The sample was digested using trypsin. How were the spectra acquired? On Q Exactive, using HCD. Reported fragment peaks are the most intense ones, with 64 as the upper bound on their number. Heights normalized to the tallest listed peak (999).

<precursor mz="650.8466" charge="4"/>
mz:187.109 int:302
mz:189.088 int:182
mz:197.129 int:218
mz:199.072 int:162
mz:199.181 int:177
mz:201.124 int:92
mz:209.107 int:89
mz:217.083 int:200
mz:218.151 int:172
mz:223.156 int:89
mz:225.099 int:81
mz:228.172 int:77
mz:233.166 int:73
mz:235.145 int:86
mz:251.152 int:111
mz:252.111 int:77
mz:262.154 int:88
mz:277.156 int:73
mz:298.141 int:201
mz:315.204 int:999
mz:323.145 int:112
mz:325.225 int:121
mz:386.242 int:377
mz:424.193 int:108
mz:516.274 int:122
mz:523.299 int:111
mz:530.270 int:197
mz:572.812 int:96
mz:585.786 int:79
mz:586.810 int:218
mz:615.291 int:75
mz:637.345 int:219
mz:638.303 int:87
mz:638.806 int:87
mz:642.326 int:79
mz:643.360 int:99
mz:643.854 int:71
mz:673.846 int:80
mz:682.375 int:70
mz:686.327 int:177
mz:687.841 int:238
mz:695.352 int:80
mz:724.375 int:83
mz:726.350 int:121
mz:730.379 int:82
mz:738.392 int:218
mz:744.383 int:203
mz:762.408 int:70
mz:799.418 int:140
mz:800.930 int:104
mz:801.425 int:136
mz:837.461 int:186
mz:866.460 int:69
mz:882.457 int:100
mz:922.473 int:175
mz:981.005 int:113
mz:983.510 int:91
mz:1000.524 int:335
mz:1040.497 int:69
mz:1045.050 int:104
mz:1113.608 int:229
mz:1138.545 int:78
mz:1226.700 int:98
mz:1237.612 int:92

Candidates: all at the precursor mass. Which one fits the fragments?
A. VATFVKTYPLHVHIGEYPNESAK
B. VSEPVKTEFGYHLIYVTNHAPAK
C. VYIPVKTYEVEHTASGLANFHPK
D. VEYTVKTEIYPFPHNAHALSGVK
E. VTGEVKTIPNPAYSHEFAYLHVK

Answer: B
Number of matched b and y ions: 1 for A, 21 for B, 1 for C, 0 for D and 1 for E.

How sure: almost certain, 99%
Assignments:
m/z 187.109: b(2)
m/z 189.088: internal SE-28
m/z 197.129: internal PV
m/z 199.072: internal SE-18
m/z 201.124: y(2)-17
m/z 217.083: internal SE
m/z 218.151: y(2)
m/z 223.156: internal HL-28
m/z 228.172: internal VK
m/z 251.152: internal HL
m/z 252.111: internal NH
m/z 262.154: y(5)^2+
m/z 277.156: internal IY
m/z 298.141: b(3)-18
m/z 315.204: y(3)
m/z 323.145: internal NHA
m/z 325.225: internal PVK
m/z 386.242: y(4)
m/z 424.193: internal TNHA
m/z 523.299: y(5)
m/z 637.345: y(6)
m/z 682.375: y(12)^2+
m/z 687.841: b(12)^2+
m/z 738.392: y(7)
m/z 744.383: b(13)^2+
m/z 762.408: y(20)^3+
m/z 800.930: b(14)^2+
m/z 801.425: b(14)^2+ iso1
m/z 837.461: y(8)
m/z 882.457: b(15)^2+
m/z 981.005: y(17)^2+
m/z 1000.524: y(9)
m/z 1045.050: y(18)^2+
m/z 1113.608: y(10)
m/z 1226.700: y(11)
m/z 1237.612: b(11)